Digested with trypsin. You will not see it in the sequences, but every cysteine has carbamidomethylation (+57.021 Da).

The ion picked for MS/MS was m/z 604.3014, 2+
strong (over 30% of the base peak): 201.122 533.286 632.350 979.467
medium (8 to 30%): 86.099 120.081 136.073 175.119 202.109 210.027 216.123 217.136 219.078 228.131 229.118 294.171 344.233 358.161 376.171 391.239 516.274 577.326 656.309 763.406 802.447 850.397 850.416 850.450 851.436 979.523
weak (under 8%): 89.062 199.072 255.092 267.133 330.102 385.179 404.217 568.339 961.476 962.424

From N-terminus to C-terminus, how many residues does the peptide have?
10 residues.

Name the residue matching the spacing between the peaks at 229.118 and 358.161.
The observed gap, 129.043, agrees with the residue mass of glutamate (E), 129.043.

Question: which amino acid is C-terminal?
Arginine, i.e. R.

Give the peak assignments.
y1 = 175.12, a2 = 201.12, int(SM) = 219.08, int(NL) = 228.13, b2 = 229.12, b3 = 358.16, y4 = 533.29, y5 = 632.35, y8 = 979.47

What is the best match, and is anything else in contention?
1. DLESMVNLMR | firm, 99%

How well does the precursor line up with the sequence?
The calculated value is m/z 604.2941, and the resulting error is +12.1 ppm.

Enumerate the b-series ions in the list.
b2 and b3.

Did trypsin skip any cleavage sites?
Count: 0.